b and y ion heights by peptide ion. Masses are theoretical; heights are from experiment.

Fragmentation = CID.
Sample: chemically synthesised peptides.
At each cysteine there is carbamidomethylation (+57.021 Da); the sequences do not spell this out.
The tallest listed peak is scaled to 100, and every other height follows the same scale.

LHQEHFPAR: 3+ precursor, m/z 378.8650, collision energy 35
172.108 Th / 4.0 <y3++>;
175.119 Th / 5.0 <y1>;
246.156 Th / 16.0 <y2>;
251.150 Th / 28.0 <b2>;
314.172 Th / 10.0 <y5++>;
323.159 Th / 39.0 <b5++>;
343.209 Th / 100.0 <y3>;
396.693 Th / 43.0 <b6++>;
442.722 Th / 23.0 <y7++>;
490.277 Th / 23.0 <y4>;
508.251 Th / 3.0 <b4>;
511.252 Th / 45.0 <y8++>;
627.336 Th / 3.0 <y5>;
645.310 Th / 23.0 <b5>;
792.379 Th / 1.0 <b6>

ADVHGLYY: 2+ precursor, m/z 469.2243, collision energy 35
182.081 Th / 44.0 <y1>;
187.071 Th / 1.0 <b2>;
345.145 Th / 31.0 <y2>;
378.687 Th / 8.0 <b7++>;
423.199 Th / 4.0 <b4>;
515.250 Th / 1.0 <y4>;
593.304 Th / 34.0 <b6>;
751.377 Th / 3.0 <y6>;
756.367 Th / 100.0 <b7>

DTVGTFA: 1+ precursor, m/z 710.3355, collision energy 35
237.123 Th / 3.7 <y2>;
316.150 Th / 1.2 <b3>;
338.171 Th / 2.4 <y3>;
373.172 Th / 3.7 <b4>;
395.193 Th / 11.0 <y4>;
474.219 Th / 41.5 <b5>;
494.261 Th / 23.2 <y5>;
621.288 Th / 100.0 <b6>

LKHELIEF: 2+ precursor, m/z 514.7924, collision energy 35
166.086 Th / 17.0 <y1>;
242.186 Th / 8.0 <b2>;
295.129 Th / 10.0 <y2>;
311.190 Th / 1.0 <b5++>;
367.732 Th / 7.0 <b6++>;
379.245 Th / 3.0 <b3>;
408.213 Th / 6.0 <y3>;
432.253 Th / 100.0 <b7++>;
458.250 Th / 5.0 <y7++>;
508.288 Th / 6.0 <b4>;
621.372 Th / 19.0 <b5>;
650.340 Th / 4.0 <y5>;
734.456 Th / 57.0 <b6>;
787.398 Th / 18.0 <y6>;
863.499 Th / 27.0 <b7>;
915.493 Th / 2.0 <y7>

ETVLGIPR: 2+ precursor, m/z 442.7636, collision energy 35
175.119 Th / 14.0 <y1>;
231.098 Th / 3.0 <b2>;
272.172 Th / 100.0 <y2>;
278.184 Th / 2.0 <y5++>;
327.719 Th / 4.0 <y6++>;
330.166 Th / 11.0 <b3>;
378.242 Th / 1.0 <y7++>;
385.256 Th / 20.0 <y3>;
500.271 Th / 2.0 <b5>;
555.361 Th / 23.0 <y5>;
613.356 Th / 5.0 <b6>;
654.430 Th / 8.0 <y6>;
710.408 Th / 1.0 <b7>

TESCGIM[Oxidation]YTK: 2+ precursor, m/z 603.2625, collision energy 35
231.098 Th / 21.9 <b2>;
248.160 Th / 4.9 <y2>;
318.130 Th / 4.9 <b3>;
411.224 Th / 9.8 <y3>;
478.160 Th / 4.9 <b4>;
488.217 Th / 46.3 <y8++>;
535.182 Th / 2.4 <b5>;
552.739 Th / 4.9 <y9++>;
558.259 Th / 29.3 <y4>;
648.266 Th / 4.9 <b6>;
671.343 Th / 4.9 <y5>;
728.365 Th / 26.8 <y6>;
795.301 Th / 4.9 <b7>;
888.395 Th / 19.5 <y7>;
958.365 Th / 2.4 <b8>;
975.427 Th / 100.0 <y8>;
1059.412 Th / 12.2 <b9>

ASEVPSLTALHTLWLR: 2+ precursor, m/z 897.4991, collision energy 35
288.203 Th / 3.0 <y2>;
387.187 Th / 3.0 <b4>;
474.282 Th / 5.0 <y3>;
587.366 Th / 4.0 <y4>;
612.367 Th / 1.0 <y10++>;
684.356 Th / 3.0 <b7>;
688.414 Th / 10.0 <y5>;
704.409 Th / 100.0 <y12++>;
753.901 Th / 9.0 <b14++>;
785.404 Th / 2.0 <b8>;
818.464 Th / 4.0 <y14++>;
825.473 Th / 19.0 <y6>;
856.441 Th / 2.0 <b9>;
938.557 Th / 11.0 <y7>;
969.525 Th / 3.0 <b10>;
1009.594 Th / 11.0 <y8>;
1106.584 Th / 5.0 <b11>;
1110.642 Th / 20.0 <y9>;
1207.632 Th / 3.0 <b12>;
1223.726 Th / 3.0 <y10>;
1310.758 Th / 4.0 <y11>;
1320.716 Th / 4.0 <b13>;
1407.811 Th / 52.0 <y12>;
1506.795 Th / 2.0 <b14>;
1619.879 Th / 2.0 <b15>